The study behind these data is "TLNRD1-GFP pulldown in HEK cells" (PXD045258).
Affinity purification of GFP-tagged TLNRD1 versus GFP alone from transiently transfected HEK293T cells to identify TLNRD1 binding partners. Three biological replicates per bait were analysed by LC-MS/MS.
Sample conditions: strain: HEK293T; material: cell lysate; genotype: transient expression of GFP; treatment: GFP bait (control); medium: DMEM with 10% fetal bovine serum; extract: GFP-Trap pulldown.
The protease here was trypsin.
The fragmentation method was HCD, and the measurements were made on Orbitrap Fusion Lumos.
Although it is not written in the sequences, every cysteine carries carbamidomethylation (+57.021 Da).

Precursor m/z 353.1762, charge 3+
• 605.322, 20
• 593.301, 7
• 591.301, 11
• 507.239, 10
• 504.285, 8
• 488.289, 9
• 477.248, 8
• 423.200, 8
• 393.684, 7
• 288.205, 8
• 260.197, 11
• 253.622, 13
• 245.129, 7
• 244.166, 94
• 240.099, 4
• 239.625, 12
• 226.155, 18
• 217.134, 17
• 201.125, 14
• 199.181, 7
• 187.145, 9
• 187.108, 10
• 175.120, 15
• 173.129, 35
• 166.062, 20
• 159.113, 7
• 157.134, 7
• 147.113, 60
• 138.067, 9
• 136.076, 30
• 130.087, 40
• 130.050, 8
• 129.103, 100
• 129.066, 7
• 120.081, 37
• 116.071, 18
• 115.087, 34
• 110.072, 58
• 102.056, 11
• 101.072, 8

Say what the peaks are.
y1 +K 147.113 | y2 +P 244.166 | y4 +PF 488.289 | b1 +[+27.9949]-H 166.062 | b3 +KE 423.200 | y1-H2O 129.103 | y1-NH3 130.087 | y2-H2O 226.155 | a1 138.067 | int PF-CO 217.134 | int PF 245.129 | imm E 102.056 | imm H 110.072 | imm F 120.081

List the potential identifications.
[+27.9949]-HKEM[+15.9949]PFPK
Confidence in the match: 85%
Other contenders: something unlisted [15%]

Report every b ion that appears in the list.
b1 and b3.

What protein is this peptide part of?
Beta-casein (CSN2, P02666, Bos taurus), residues 121 to 128.

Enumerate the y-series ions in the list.
y1, y2 and y4.

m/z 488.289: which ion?
At m/z 488.289 the ion is y4, which denotes the last 4 residues (PFPK), charge 1+.